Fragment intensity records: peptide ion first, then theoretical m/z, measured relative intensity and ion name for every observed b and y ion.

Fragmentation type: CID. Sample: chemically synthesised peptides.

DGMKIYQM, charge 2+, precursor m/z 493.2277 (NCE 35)
Mz: 150.058, i: 17, ion: y1; Mz: 173.056, i: 2, ion: b2; Mz: 273.141, i: 1, ion: b5++; Mz: 278.117, i: 12, ion: y2; Mz: 304.096, i: 10, ion: b3; Mz: 341.683, i: 1, ion: y5++; Mz: 354.673, i: 1, ion: b6++; Mz: 407.204, i: 2, ion: y6++
Mz: 418.702, i: 51, ion: b7++; Mz: 432.191, i: 7, ion: b4; Mz: 435.714, i: 1, ion: y7++; Mz: 441.180, i: 12, ion: y3; Mz: 545.275, i: 15, ion: b5; Mz: 554.264, i: 8, ion: y4; Mz: 682.359, i: 17, ion: y5; Mz: 708.339, i: 33, ion: b6
Mz: 813.400, i: 3, ion: y6; Mz: 836.397, i: 100, ion: b7; Mz: 870.421, i: 1, ion: y7

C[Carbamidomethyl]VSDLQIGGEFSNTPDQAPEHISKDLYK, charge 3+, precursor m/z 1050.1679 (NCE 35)
Mz: 310.176, i: 1, ion: y2; Mz: 347.138, i: 1, ion: b3; Mz: 377.211, i: 1, ion: y6++; Mz: 423.260, i: 2, ion: y3; Mz: 462.165, i: 4, ion: b4; Mz: 502.282, i: 1, ion: y8++; Mz: 538.287, i: 2, ion: y4; Mz: 575.249, i: 4, ion: b5
Mz: 615.330, i: 8, ion: y10++; Mz: 650.848, i: 3, ion: y11++; Mz: 666.382, i: 1, ion: y5; Mz: 703.308, i: 6, ion: b6; Mz: 714.878, i: 3, ion: y12++; Mz: 753.414, i: 5, ion: y6; Mz: 772.391, i: 2, ion: y13++; Mz: 816.392, i: 13, ion: b7
Mz: 820.918, i: 16, ion: y14++; Mz: 866.498, i: 4, ion: y7; Mz: 871.441, i: 8, ion: y15++; Mz: 873.413, i: 6, ion: b8; Mz: 928.463, i: 5, ion: y16++; Mz: 930.435, i: 2, ion: b9; Mz: 971.979, i: 13, ion: y17++; Mz: 1003.557, i: 2, ion: y8
Mz: 1059.478, i: 2, ion: b10; Mz: 1110.034, i: 1, ion: y19++; Mz: 1132.600, i: 2, ion: y9; Mz: 1138.545, i: 22, ion: y20++; Mz: 1142.003, i: 1, ion: b21++; Mz: 1167.056, i: 100, ion: y21++; Mz: 1198.545, i: 3, ion: b22++; Mz: 1206.546, i: 2, ion: b11
Mz: 1223.598, i: 15, ion: y22++; Mz: 1229.652, i: 5, ion: y10; Mz: 1242.061, i: 2, ion: b23++; Mz: 1287.627, i: 6, ion: y23++; Mz: 1293.578, i: 1, ion: b12; Mz: 1300.690, i: 1, ion: y11; Mz: 1344.169, i: 18, ion: y24++; Mz: 1363.622, i: 5, ion: b25++
Mz: 1401.683, i: 9, ion: y25++; Mz: 1407.621, i: 3, ion: b13; Mz: 1428.748, i: 6, ion: y12; Mz: 1445.199, i: 40, ion: y26++; Mz: 1494.733, i: 2, ion: y27++; Mz: 1501.695, i: 4, ion: b27++; Mz: 1508.669, i: 2, ion: b14; Mz: 1543.775, i: 1, ion: y13
Mz: 1605.721, i: 1, ion: b15; Mz: 1640.828, i: 2, ion: y14; Mz: 1720.748, i: 2, ion: b16; Mz: 1741.875, i: 1, ion: y15; Mz: 1848.807, i: 1, ion: b17; Mz: 1919.844, i: 1, ion: b18

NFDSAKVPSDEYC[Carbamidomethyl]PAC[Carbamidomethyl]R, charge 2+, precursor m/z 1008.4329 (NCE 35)
Mz: 335.150, i: 1, ion: y2; Mz: 377.146, i: 1, ion: b3; Mz: 406.187, i: 1, ion: y3; Mz: 430.219, i: 1, ion: b8++; Mz: 464.178, i: 1, ion: b4; Mz: 503.239, i: 3, ion: y4; Mz: 531.249, i: 1, ion: b10++; Mz: 535.215, i: 5, ion: b5
Mz: 595.770, i: 1, ion: b11++; Mz: 663.270, i: 7, ion: y5; Mz: 663.310, i: 7, ion: b6; Mz: 677.282, i: 1, ion: y11++; Mz: 677.302, i: 1, ion: b12++; Mz: 741.329, i: 1, ion: y12++; Mz: 757.317, i: 1, ion: b13++; Mz: 762.378, i: 32, ion: b7
Mz: 776.848, i: 1, ion: y13++; Mz: 820.364, i: 7, ion: y14++; Mz: 826.333, i: 3, ion: y6; Mz: 841.362, i: 1, ion: b15++; Mz: 859.431, i: 1, ion: b8; Mz: 877.877, i: 1, ion: y15++; Mz: 921.377, i: 1, ion: b16++; Mz: 946.463, i: 1, ion: b9
Mz: 951.411, i: 1, ion: y16++; Mz: 955.376, i: 15, ion: y7; Mz: 1061.490, i: 7, ion: b10; Mz: 1070.403, i: 1, ion: y8; Mz: 1157.435, i: 2, ion: y9; Mz: 1190.532, i: 1, ion: b11; Mz: 1254.488, i: 100, ion: y10; Mz: 1353.556, i: 20, ion: y11
Mz: 1353.596, i: 20, ion: b12; Mz: 1481.651, i: 4, ion: y12; Mz: 1513.626, i: 2, ion: b13; Mz: 1552.688, i: 1, ion: y13; Mz: 1639.720, i: 1, ion: y14; Mz: 1681.716, i: 1, ion: b15; Mz: 1754.747, i: 1, ion: y15; Mz: 1841.747, i: 1, ion: b16

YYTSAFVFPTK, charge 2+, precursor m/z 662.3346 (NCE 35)
Mz: 248.160, i: 2, ion: y2; Mz: 296.179, i: 1, ion: y5++; Mz: 327.134, i: 33, ion: b2; Mz: 345.213, i: 32, ion: y3; Mz: 405.231, i: 2, ion: y7++; Mz: 428.182, i: 13, ion: b3; Mz: 448.747, i: 1, ion: y8++; Mz: 492.282, i: 87, ion: y4
Mz: 499.271, i: 3, ion: y9++; Mz: 515.214, i: 2, ion: b4; Mz: 580.803, i: 1, ion: y10++; Mz: 586.251, i: 18, ion: b5; Mz: 591.350, i: 21, ion: y5; Mz: 733.319, i: 8, ion: b6; Mz: 738.419, i: 63, ion: y6; Mz: 809.456, i: 19, ion: y7
Mz: 832.388, i: 31, ion: b7; Mz: 896.488, i: 31, ion: y8; Mz: 979.456, i: 19, ion: b8; Mz: 997.535, i: 100, ion: y9; Mz: 1076.509, i: 1, ion: b9; Mz: 1160.599, i: 3, ion: y10; Mz: 1177.556, i: 2, ion: b10

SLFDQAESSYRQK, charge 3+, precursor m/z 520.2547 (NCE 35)
Mz: 201.123, i: 6, ion: b2; Mz: 275.171, i: 1, ion: y2; Mz: 348.192, i: 1, ion: b3; Mz: 384.704, i: 1, ion: y6++; Mz: 449.225, i: 1, ion: y7++; Mz: 463.219, i: 1, ion: b4; Mz: 484.743, i: 1, ion: y8++; Mz: 548.773, i: 1, ion: y9++
Mz: 591.277, i: 1, ion: b5; Mz: 594.336, i: 1, ion: y4; Mz: 606.286, i: 9, ion: y10++; Mz: 642.796, i: 1, ion: b11++; Mz: 662.314, i: 1, ion: b6; Mz: 679.820, i: 100, ion: y11++; Mz: 706.826, i: 1, ion: b12++; Mz: 736.362, i: 1, ion: y12++
Mz: 768.400, i: 1, ion: y6; Mz: 791.357, i: 1, ion: b7; Mz: 878.389, i: 1, ion: b8; Mz: 965.421, i: 1, ion: b9; Mz: 968.480, i: 1, ion: y8; Mz: 1096.538, i: 1, ion: y9; Mz: 1128.484, i: 1, ion: b10

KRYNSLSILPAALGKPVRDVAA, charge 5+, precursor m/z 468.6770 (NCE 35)
Mz: 143.105, i: 1, ion: b2++; Mz: 150.094, i: 1, ion: b3+++; Mz: 161.092, i: 1, ion: y2; Mz: 188.108, i: 1, ion: b4+++; Mz: 217.119, i: 1, ion: b5+++; Mz: 260.160, i: 1, ion: y3; Mz: 266.148, i: 1, ion: y5++; Mz: 281.658, i: 1, ion: b4++
Mz: 285.203, i: 1, ion: b2; Mz: 285.840, i: 1, ion: y8+++; Mz: 304.847, i: 1, ion: y9+++; Mz: 315.682, i: 1, ion: y6++; Mz: 321.519, i: 1, ion: b8+++; Mz: 325.174, i: 1, ion: b5++; Mz: 342.542, i: 2, ion: y10+++; Mz: 359.213, i: 6, ion: b9+++
Mz: 364.208, i: 1, ion: y7++; Mz: 366.221, i: 4, ion: y11+++; Mz: 375.187, i: 1, ion: y4; Mz: 391.564, i: 13, ion: b10+++; Mz: 415.243, i: 10, ion: b11+++; Mz: 422.251, i: 4, ion: y13+++; Mz: 425.233, i: 2, ion: b7++; Mz: 428.256, i: 1, ion: y8++
Mz: 438.922, i: 6, ion: b12+++; Mz: 448.267, i: 1, ion: b3; Mz: 459.945, i: 9, ion: y14+++; Mz: 476.617, i: 2, ion: b13+++; Mz: 495.624, i: 1, ion: b14+++; Mz: 497.640, i: 1, ion: y15+++; Mz: 526.651, i: 1, ion: y16+++; Mz: 531.289, i: 1, ion: y5
Mz: 538.317, i: 62, ion: b9++; Mz: 538.323, i: 62, ion: b15+++; Mz: 548.827, i: 38, ion: y11++; Mz: 562.310, i: 1, ion: b4; Mz: 570.674, i: 1, ion: b16+++; Mz: 584.346, i: 19, ion: y12++; Mz: 586.843, i: 2, ion: b10++; Mz: 593.356, i: 1, ion: y18+++
Mz: 603.696, i: 1, ion: b17+++; Mz: 622.362, i: 17, ion: b11++; Mz: 630.357, i: 1, ion: y6; Mz: 631.370, i: 1, ion: y19+++; Mz: 632.872, i: 100, ion: y13++; Mz: 649.342, i: 1, ion: b5; Mz: 655.730, i: 1, ion: b18+++; Mz: 657.880, i: 23, ion: b12++
Mz: 685.725, i: 1, ion: y20+++; Mz: 689.414, i: 1, ion: y14++; Mz: 714.422, i: 1, ion: b13++; Mz: 727.095, i: 1, ion: b20+++; Mz: 727.410, i: 1, ion: y7; Mz: 737.758, i: 1, ion: y21+++; Mz: 742.933, i: 1, ion: b14++; Mz: 750.774, i: 1, ion: b21+++
Mz: 762.426, i: 1, ion: b6; Mz: 789.472, i: 1, ion: y16++; Mz: 849.458, i: 1, ion: b7; Mz: 855.505, i: 1, ion: y8; Mz: 855.507, i: 1, ion: b16++; Mz: 905.041, i: 1, ion: b17++; Mz: 912.526, i: 1, ion: y9; Mz: 946.552, i: 1, ion: y19++
Mz: 962.542, i: 1, ion: b8; Mz: 1025.610, i: 1, ion: y10; Mz: 1075.626, i: 1, ion: b9

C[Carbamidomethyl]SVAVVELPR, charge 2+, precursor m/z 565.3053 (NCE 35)
Mz: 175.119, i: 2, ion: y1; Mz: 248.070, i: 8, ion: b2; Mz: 272.172, i: 17, ion: y2; Mz: 307.187, i: 1, ion: y5++; Mz: 347.138, i: 25, ion: b3; Mz: 385.256, i: 22, ion: y3; Mz: 392.240, i: 1, ion: y7++; Mz: 418.175, i: 21, ion: b4
Mz: 441.774, i: 2, ion: y8++; Mz: 485.290, i: 1, ion: y9++; Mz: 514.298, i: 34, ion: y4; Mz: 517.244, i: 30, ion: b5; Mz: 613.367, i: 100, ion: y5; Mz: 616.312, i: 12, ion: b6; Mz: 712.435, i: 46, ion: y6; Mz: 745.355, i: 10, ion: b7
Mz: 783.472, i: 64, ion: y7; Mz: 858.439, i: 12, ion: b8; Mz: 882.541, i: 21, ion: y8; Mz: 955.492, i: 2, ion: b9; Mz: 969.573, i: 1, ion: y9

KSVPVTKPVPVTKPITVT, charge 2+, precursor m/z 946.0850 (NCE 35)
Mz: 315.203, i: 2, ion: b3; Mz: 320.182, i: 1, ion: y3; Mz: 412.255, i: 1, ion: b4; Mz: 433.266, i: 1, ion: y4; Mz: 478.295, i: 1, ion: y9++; Mz: 511.324, i: 2, ion: b5; Mz: 517.324, i: 1, ion: b10++; Mz: 530.318, i: 10, ion: y5
Mz: 576.355, i: 1, ion: y11++; Mz: 612.372, i: 3, ion: b6; Mz: 617.382, i: 1, ion: b12++; Mz: 640.403, i: 3, ion: y12++; Mz: 658.413, i: 3, ion: y6; Mz: 681.429, i: 5, ion: b13++; Mz: 729.956, i: 8, ion: b14++; Mz: 740.461, i: 21, ion: y14++
Mz: 740.466, i: 21, ion: b7; Mz: 759.461, i: 4, ion: y7; Mz: 786.498, i: 13, ion: b15++; Mz: 788.987, i: 14, ion: y15++; Mz: 837.022, i: 21, ion: b16++; Mz: 837.519, i: 9, ion: b8; Mz: 838.521, i: 4, ion: y16++; Mz: 858.529, i: 1, ion: y8
Mz: 882.037, i: 13, ion: y17++; Mz: 886.556, i: 100, ion: b17++; Mz: 936.588, i: 26, ion: b9; Mz: 955.582, i: 7, ion: y9; Mz: 1033.641, i: 3, ion: b10; Mz: 1054.651, i: 1, ion: y10; Mz: 1132.709, i: 6, ion: b11; Mz: 1151.703, i: 28, ion: y11
Mz: 1233.757, i: 5, ion: b12; Mz: 1279.798, i: 4, ion: y12; Mz: 1361.851, i: 27, ion: b13; Mz: 1380.846, i: 4, ion: y13; Mz: 1458.904, i: 3, ion: b14; Mz: 1479.915, i: 1, ion: y14; Mz: 1571.988, i: 1, ion: b15; Mz: 1576.967, i: 6, ion: y15
Mz: 1676.036, i: 1, ion: y16; Mz: 1763.068, i: 1, ion: y17

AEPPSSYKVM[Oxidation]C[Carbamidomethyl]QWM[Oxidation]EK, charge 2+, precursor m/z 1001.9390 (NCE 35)
Mz: 395.193, i: 1, ion: b4; Mz: 423.191, i: 1, ion: y3; Mz: 480.245, i: 1, ion: b9++; Mz: 569.257, i: 1, ion: b6; Mz: 572.235, i: 1, ion: y8++; Mz: 609.270, i: 1, ion: y4; Mz: 636.283, i: 1, ion: y9++; Mz: 732.320, i: 3, ion: b7
Mz: 737.329, i: 1, ion: y5; Mz: 853.373, i: 8, ion: y13++; Mz: 860.415, i: 3, ion: b8; Mz: 897.359, i: 2, ion: y6; Mz: 901.899, i: 100, ion: y14++; Mz: 928.886, i: 1, ion: b15++; Mz: 959.483, i: 3, ion: b9; Mz: 966.420, i: 4, ion: y15++
Mz: 1044.395, i: 2, ion: y7; Mz: 1106.519, i: 2, ion: b10; Mz: 1143.463, i: 3, ion: y8; Mz: 1271.558, i: 2, ion: y9; Mz: 1394.608, i: 1, ion: b12; Mz: 1434.621, i: 1, ion: y10; Mz: 1521.653, i: 1, ion: y11; Mz: 1580.687, i: 1, ion: b13
Mz: 1608.686, i: 1, ion: y12

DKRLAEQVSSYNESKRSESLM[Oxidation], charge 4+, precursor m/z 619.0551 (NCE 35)
Mz: 195.455, i: 1, ion: b5+++; Mz: 200.619, i: 1, ion: b3++; Mz: 238.470, i: 1, ion: b6+++; Mz: 244.129, i: 1, ion: b2; Mz: 257.161, i: 1, ion: b4++; Mz: 279.137, i: 2, ion: y2; Mz: 281.156, i: 1, ion: b7+++; Mz: 289.485, i: 1, ion: y7+++
Mz: 292.679, i: 1, ion: b5++; Mz: 314.179, i: 1, ion: b8+++; Mz: 318.496, i: 1, ion: y8+++; Mz: 343.189, i: 1, ion: b9+++; Mz: 357.201, i: 4, ion: b6++; Mz: 361.510, i: 1, ion: y9+++; Mz: 366.169, i: 3, ion: y3; Mz: 369.676, i: 1, ion: y6++
Mz: 372.200, i: 1, ion: b10+++; Mz: 399.524, i: 3, ion: y10+++; Mz: 400.230, i: 2, ion: b3; Mz: 421.230, i: 5, ion: b7++; Mz: 426.554, i: 1, ion: b11+++; Mz: 433.724, i: 1, ion: y7++; Mz: 464.569, i: 2, ion: b12+++; Mz: 470.764, i: 12, ion: b8++
Mz: 495.212, i: 1, ion: y4; Mz: 507.583, i: 1, ion: b13+++; Mz: 513.314, i: 2, ion: b4; Mz: 514.280, i: 5, ion: b9++; Mz: 536.594, i: 1, ion: b14+++; Mz: 544.923, i: 3, ion: y14+++; Mz: 557.796, i: 2, ion: b10++; Mz: 579.292, i: 1, ion: b15+++
Mz: 584.352, i: 5, ion: b5; Mz: 587.609, i: 3, ion: y15+++; Mz: 598.782, i: 23, ion: y10++; Mz: 630.623, i: 2, ion: y16+++; Mz: 631.326, i: 2, ion: b16+++; Mz: 639.328, i: 3, ion: b11++; Mz: 654.302, i: 1, ion: y17+++; Mz: 660.336, i: 2, ion: b17+++
Mz: 680.314, i: 8, ion: y11++; Mz: 691.997, i: 3, ion: y18+++; Mz: 696.349, i: 5, ion: b12++; Mz: 703.350, i: 5, ion: b18+++; Mz: 713.394, i: 6, ion: b6; Mz: 723.830, i: 12, ion: y12++; Mz: 732.361, i: 5, ion: b19+++; Mz: 738.345, i: 6, ion: y6
Mz: 744.030, i: 4, ion: y19+++; Mz: 760.871, i: 14, ion: b13++; Mz: 767.346, i: 100, ion: y13++; Mz: 786.729, i: 1, ion: y20+++; Mz: 804.387, i: 2, ion: b14++; Mz: 816.880, i: 40, ion: y14++; Mz: 841.453, i: 5, ion: b7; Mz: 866.440, i: 1, ion: y7
Mz: 868.434, i: 1, ion: b15++; Mz: 880.910, i: 9, ion: y15++; Mz: 940.521, i: 3, ion: b8; Mz: 945.431, i: 2, ion: y16++; Mz: 946.485, i: 1, ion: b16++; Mz: 953.472, i: 2, ion: y8; Mz: 980.949, i: 1, ion: y17++; Mz: 990.001, i: 1, ion: b17++
Mz: 1027.553, i: 1, ion: b9; Mz: 1037.491, i: 1, ion: y18++; Mz: 1054.522, i: 1, ion: b18++; Mz: 1082.515, i: 1, ion: y9; Mz: 1098.038, i: 1, ion: b19++; Mz: 1114.585, i: 1, ion: b10; Mz: 1115.542, i: 1, ion: y19++; Mz: 1179.589, i: 1, ion: y20++
Mz: 1196.558, i: 1, ion: y10; Mz: 1277.648, i: 1, ion: b11; Mz: 1359.621, i: 1, ion: y11; Mz: 1391.691, i: 1, ion: b12; Mz: 1520.734, i: 1, ion: b13; Mz: 1533.685, i: 1, ion: y13; Mz: 1607.766, i: 1, ion: b14

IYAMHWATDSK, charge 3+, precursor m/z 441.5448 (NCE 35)
Mz: 147.113, i: 3, ion: y1; Mz: 175.090, i: 3, ion: y3++; Mz: 234.145, i: 21, ion: y2; Mz: 261.132, i: 12, ion: y5++; Mz: 277.155, i: 21, ion: b2; Mz: 308.649, i: 1, ion: b5++; Mz: 348.192, i: 2, ion: b3; Mz: 349.172, i: 4, ion: y3
Mz: 354.172, i: 4, ion: y6++; Mz: 401.689, i: 6, ion: b6++; Mz: 422.701, i: 7, ion: y7++; Mz: 437.207, i: 1, ion: b7++; Mz: 450.219, i: 3, ion: y4; Mz: 479.232, i: 1, ion: b4; Mz: 487.731, i: 2, ion: b8++; Mz: 488.221, i: 9, ion: y8++
Mz: 521.257, i: 3, ion: y5; Mz: 523.740, i: 100, ion: y9++; Mz: 545.245, i: 30, ion: b9++; Mz: 605.271, i: 71, ion: y10++; Mz: 616.291, i: 3, ion: b5; Mz: 707.336, i: 3, ion: y6; Mz: 802.370, i: 1, ion: b6; Mz: 844.395, i: 1, ion: y7
Mz: 873.408, i: 1, ion: b7; Mz: 1046.472, i: 1, ion: y9

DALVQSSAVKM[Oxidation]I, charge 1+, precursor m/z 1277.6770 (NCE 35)
Mz: 399.224, i: 5, ion: b4; Mz: 407.232, i: 12, ion: y3; Mz: 506.301, i: 10, ion: y4; Mz: 527.282, i: 11, ion: b5; Mz: 577.338, i: 11, ion: y5; Mz: 614.314, i: 8, ion: b6; Mz: 664.370, i: 13, ion: y6; Mz: 701.346, i: 5, ion: b7
Mz: 751.402, i: 25, ion: y7; Mz: 772.384, i: 48, ion: b8; Mz: 871.452, i: 100, ion: b9; Mz: 879.460, i: 12, ion: y8; Mz: 978.529, i: 19, ion: y9; Mz: 999.547, i: 11, ion: b10; Mz: 1091.613, i: 11, ion: y10; Mz: 1146.582, i: 99, ion: b11
Mz: 1162.650, i: 56, ion: y11